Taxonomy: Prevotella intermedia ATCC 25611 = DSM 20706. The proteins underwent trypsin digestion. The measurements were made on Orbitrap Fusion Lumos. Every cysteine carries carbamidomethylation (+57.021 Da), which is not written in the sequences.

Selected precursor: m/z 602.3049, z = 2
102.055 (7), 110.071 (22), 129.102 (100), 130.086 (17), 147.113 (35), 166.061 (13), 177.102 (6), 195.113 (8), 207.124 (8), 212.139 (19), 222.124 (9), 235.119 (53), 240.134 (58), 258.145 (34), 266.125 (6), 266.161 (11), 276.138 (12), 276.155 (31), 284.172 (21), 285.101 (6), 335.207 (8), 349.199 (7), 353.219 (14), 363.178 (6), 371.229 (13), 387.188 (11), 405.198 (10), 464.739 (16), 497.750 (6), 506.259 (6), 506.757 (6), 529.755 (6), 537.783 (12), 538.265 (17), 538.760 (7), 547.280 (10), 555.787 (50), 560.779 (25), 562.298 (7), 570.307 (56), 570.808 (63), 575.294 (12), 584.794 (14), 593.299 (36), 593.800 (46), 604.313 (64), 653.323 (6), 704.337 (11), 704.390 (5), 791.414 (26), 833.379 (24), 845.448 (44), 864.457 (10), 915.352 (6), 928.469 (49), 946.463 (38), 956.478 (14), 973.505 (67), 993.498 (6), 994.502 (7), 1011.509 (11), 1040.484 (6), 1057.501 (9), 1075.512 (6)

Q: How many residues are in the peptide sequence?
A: 10 residues.

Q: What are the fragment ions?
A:
mz,ion
147.113,y1
276.155,y2
405.198,y3
704.390,y6
791.414,y7
1075.512,y9
538.265,y9^2+
276.138,b2
928.469,b8
464.739,b8^2+
1057.501,b9
129.102,y1-H2O
130.086,y1-NH3
258.145,y2-H2O
387.188,y3-H2O
1011.509,y9-CH4SO
506.259,y9-CH4SO^2+
529.755,y9-NH3^2+
212.139,b2-CH4SO
349.199,b3-CH4SO
864.457,b8-CH4SO
993.498,b9-CH4SO
1040.484,b9-NH3
570.307,precursor-CH4SO^2+
593.299,precursor-H2O^2+
593.800,precursor-NH3^2+
102.055,Imm-E
110.071,Imm-H
506.757,y9-CH4SO^2+ isotope
570.808,precursor-CH4SO^2+ isotope
994.502,b9-CH4SO isotope

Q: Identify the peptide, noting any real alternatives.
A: KM[Oxidation]HSVSIEEK, probability 95%
Likely interfering peptide: EKLEEYQHK, 2+, precursor 602.30. Ions: y2 284.172, b3 371.229, y4 575.294, y5 704.337, y6 833.379, y7 946.463